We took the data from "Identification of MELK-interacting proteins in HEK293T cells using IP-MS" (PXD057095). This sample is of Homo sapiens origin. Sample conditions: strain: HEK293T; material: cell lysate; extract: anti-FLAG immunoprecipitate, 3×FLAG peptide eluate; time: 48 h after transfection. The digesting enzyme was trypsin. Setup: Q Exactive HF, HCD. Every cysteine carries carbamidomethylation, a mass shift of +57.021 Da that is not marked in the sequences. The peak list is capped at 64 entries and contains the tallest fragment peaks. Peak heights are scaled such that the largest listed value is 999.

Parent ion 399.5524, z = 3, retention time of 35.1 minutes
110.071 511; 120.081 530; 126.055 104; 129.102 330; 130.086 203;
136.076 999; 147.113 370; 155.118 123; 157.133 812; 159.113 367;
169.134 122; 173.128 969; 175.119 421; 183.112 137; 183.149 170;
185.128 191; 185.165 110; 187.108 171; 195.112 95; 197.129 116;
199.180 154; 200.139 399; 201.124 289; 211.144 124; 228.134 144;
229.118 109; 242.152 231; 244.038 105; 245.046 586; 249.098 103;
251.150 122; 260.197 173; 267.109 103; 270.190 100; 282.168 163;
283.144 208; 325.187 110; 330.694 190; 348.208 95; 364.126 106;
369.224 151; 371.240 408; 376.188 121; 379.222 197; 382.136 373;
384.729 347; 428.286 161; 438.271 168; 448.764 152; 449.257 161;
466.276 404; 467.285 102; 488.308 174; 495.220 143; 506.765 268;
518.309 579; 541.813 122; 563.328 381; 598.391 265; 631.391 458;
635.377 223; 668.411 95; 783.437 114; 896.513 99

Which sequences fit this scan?
ALDEHLFPVR
Conf.: 99%

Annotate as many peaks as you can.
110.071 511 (immonium H); 120.081 530 (immonium F); 126.055 104 (unknown); 129.102 330 (unknown); 130.086 203 (unknown);
136.076 999 (unknown); 147.113 370 (unknown); 155.118 123 (unknown); 157.133 812 (a2); 159.113 367 (unknown);
169.134 122 (unknown); 173.128 969 (unknown); 175.119 421 (y1); 183.112 137 (unknown); 183.149 170 (unknown);
185.128 191 (b2); 185.165 110 (unknown); 187.108 171 (unknown); 195.112 95 (unknown); 197.129 116 (unknown);
199.180 154 (unknown); 200.139 399 (unknown); 201.124 289 (unknown); 211.144 124 (unknown); 228.134 144 (unknown);
229.118 109 (unknown); 242.152 231 (unknown); 244.038 105 (unknown); 245.046 586 (unknown); 249.098 103 (unknown);
251.150 122 (unknown); 260.197 173 (unknown); 267.109 103 (unknown); 270.190 100 (unknown); 282.168 163 (unknown);
283.144 208 (unknown); 325.187 110 (unknown); 330.694 190 (unknown); 348.208 95 (unknown); 364.126 106 (int DEH-H2O);
369.224 151 (unknown); 371.240 408 (y3); 376.188 121 (unknown); 379.222 197 (unknown); 382.136 373 (int DEH);
384.729 347 (y6^2); 428.286 161 (unknown); 438.271 168 (unknown); 448.764 152 (unknown); 449.257 161 (unknown);
466.276 404 (unknown); 467.285 102 (unknown); 488.308 174 (unknown); 495.220 143 (int LDEH); 506.765 268 (y8^2);
518.309 579 (y4); 541.813 122 (unknown); 563.328 381 (unknown); 598.391 265 (unknown); 631.391 458 (y5);
635.377 223 (unknown); 668.411 95 (unknown); 783.437 114 (unknown); 896.513 99 (unknown)

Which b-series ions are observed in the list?
b2.

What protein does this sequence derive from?
Dedicator of cytokinesis protein 7 (DOCK7, Q96N67), residues 746 to 755.